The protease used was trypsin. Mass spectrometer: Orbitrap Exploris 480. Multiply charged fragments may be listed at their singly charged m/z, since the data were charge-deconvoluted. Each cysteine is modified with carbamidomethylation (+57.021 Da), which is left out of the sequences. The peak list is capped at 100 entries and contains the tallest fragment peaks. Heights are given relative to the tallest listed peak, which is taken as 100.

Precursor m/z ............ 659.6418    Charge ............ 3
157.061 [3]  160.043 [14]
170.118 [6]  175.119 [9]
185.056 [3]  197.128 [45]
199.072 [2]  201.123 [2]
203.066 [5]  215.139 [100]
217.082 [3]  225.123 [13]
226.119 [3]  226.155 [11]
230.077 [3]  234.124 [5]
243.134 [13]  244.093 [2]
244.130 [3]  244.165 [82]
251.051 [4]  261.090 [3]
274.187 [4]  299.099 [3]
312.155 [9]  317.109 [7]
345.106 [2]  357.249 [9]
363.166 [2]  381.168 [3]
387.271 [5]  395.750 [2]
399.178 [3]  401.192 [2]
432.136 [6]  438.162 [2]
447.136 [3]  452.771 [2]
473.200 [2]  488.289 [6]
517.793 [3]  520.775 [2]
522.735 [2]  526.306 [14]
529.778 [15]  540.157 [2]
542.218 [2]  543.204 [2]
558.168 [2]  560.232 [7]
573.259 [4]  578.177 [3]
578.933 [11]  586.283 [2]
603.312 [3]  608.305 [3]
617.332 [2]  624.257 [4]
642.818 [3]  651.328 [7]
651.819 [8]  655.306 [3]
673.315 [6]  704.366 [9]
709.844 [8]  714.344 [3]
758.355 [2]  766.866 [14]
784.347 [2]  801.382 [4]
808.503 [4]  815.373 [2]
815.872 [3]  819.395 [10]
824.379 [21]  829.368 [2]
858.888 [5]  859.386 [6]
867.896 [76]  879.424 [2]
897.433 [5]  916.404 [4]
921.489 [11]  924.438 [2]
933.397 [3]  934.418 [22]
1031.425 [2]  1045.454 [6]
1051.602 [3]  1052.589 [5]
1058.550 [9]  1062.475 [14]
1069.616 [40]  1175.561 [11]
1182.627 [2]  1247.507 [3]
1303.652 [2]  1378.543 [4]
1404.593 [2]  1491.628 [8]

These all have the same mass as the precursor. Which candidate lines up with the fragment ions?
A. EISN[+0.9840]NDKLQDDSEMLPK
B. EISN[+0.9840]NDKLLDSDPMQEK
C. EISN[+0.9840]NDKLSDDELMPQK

The answer is A.

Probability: 95%
Explained peaks:
- 244.17: y2
- 357.25: y3
- 488.29: y4
- 617.33: y5
- 704.37: y6
- 819.40: y7
- 934.42: y8
- 1062.48: y9
- 1175.56: y10
- 1303.65: y11
- 709.84: y12++
- 766.87: y13++
- 824.38: y14++
- 867.90: y15++
- 578.93: y15+++
- 924.44: y16++
- 243.13: b2
- 226.16: y2-H2O
- 801.38: y7-H2O
- 401.19: y7-H2O++
- 916.40: y8-H2O
- 1045.45: y9-NH3
- 522.74: y9-H2O++
- 758.36: y13-NH3++
- 815.37: y14-H2O++
- 815.87: y14-NH3++
- 858.89: y15-H2O++
- 859.39: y15-NH3++
- 225.12: b2-H2O
- 312.16: b3-H2O
- 784.35: b7-H2O
- 897.43: b8-H2O
- 215.14: a2
- 185.06: int SN[+0.9840]-H2O
- 199.07: int SE-H2O
- 201.12: int IS
- 203.07: int SN[+0.9840]
- 217.08: int SE
- 230.08: int N[+0.9840]N
- 244.09: int QD
- 244.13: int DK
- 261.09: int EM
- 299.10: int SN[+0.9840]N-H2O
- 317.11: int SN[+0.9840]N
- 345.11: int N[+0.9840]ND
- 432.14: int SN[+0.9840]ND
- 447.14: int DDSE
- 473.20: int N[+0.9840]NDK